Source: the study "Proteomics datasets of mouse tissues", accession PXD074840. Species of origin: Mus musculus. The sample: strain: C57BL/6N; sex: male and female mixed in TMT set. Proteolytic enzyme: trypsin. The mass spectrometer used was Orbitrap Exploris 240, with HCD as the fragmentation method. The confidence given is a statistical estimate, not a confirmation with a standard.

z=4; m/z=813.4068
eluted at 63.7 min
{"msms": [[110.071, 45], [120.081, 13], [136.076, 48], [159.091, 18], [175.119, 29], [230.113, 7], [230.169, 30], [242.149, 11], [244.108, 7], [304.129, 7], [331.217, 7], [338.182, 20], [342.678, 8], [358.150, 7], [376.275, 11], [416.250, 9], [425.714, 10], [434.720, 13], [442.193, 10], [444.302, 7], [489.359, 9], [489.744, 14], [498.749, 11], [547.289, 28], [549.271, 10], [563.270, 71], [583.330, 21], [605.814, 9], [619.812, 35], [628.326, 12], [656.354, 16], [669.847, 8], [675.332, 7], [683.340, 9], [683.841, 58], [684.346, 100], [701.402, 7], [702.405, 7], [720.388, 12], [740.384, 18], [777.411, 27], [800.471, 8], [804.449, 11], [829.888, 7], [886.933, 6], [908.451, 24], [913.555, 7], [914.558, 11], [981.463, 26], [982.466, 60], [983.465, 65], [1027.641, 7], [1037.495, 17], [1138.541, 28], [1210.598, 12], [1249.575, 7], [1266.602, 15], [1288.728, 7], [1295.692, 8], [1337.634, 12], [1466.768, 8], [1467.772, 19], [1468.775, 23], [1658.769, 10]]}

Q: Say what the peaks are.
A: y1 175.119, y5 583.330, y6 720.388, y7 777.411, y8 908.451, y9 1037.495, y10 1138.541, y11 1266.602, y12 1337.634, y15 1658.769, y15++ 829.888, b1 416.250, b2 547.289, b3 684.346, b3++ 342.678, b5++ 434.720, b6++ 498.749, b7++ 563.270, b8++ 619.812, b9++ 683.841, b10++ 740.384, y11-NH3 1249.575, b5-H2O++ 425.714, b6-H2O++ 489.744, b9-NH3++ 675.332, a3 656.354, internal QT 230.113, internal LQ 242.149, internal PSQE 442.193, internal PSQELQ 683.340, imm. H 110.071, imm. Y 136.076, imm. W 159.091, whole tag 230.169

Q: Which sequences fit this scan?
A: [+229.1629]-WMHPSQELQIIGTYAQTEMGHGTHLR
Est. probability: 99%
Other possibilities: none close

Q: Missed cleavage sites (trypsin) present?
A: The peptide contains none.

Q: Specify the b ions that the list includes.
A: b1, b2, b3, b5, b6, b7, b8, b9 and b10.